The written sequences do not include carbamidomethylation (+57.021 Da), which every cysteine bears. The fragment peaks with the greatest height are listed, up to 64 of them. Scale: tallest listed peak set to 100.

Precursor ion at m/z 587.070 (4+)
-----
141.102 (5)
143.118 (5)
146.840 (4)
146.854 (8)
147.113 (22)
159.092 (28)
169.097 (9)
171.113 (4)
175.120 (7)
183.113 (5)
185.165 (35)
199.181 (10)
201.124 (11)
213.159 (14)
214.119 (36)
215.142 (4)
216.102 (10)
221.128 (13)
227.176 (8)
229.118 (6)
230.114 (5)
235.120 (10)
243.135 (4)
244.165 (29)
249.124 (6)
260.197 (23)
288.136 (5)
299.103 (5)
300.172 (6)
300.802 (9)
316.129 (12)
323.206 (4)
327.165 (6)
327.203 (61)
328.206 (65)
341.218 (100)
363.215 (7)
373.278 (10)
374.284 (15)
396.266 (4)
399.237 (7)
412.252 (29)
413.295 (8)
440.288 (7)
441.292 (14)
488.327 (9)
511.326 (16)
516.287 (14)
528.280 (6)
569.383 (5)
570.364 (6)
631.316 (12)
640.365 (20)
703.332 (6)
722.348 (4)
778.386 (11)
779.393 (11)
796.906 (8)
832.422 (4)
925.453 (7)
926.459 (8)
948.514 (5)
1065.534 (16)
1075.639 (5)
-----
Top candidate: VLWEPHKPFTIEDIEVAPPK
Assignment confidence: 99%
Modified residues: none; Molecular formula: C112H169N25O30; Cleavages seen: 10 of 19; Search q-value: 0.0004; Neutral mass: 2344.251 Da
Explained peaks:
mz,ion
147.11,y1+
159.09,immonium W
171.11,y3++
185.17,a2+
213.16,b2+
244.17,y2+
323.21,y3-H2O+
341.22,y3+
363.22,int PHK
399.24,b3+
412.25,y4+
511.33,y5+
528.28,b4+
640.37,y6+
703.33,int PFTIED
796.91,b13++

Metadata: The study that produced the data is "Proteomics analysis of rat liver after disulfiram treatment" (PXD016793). The sample analysed here came from Rattus norvegicus. Conditions of this sample: strain: Sprague-Dawley; material: liver; treatment: none (standard diet alone); dose: 0 mg/kg body weight; medium: standard diet; time: 12 weeks. Enzyme used for proteolysis: trypsin. Acquisition details: instrument Q Exactive, fragmentation HCD.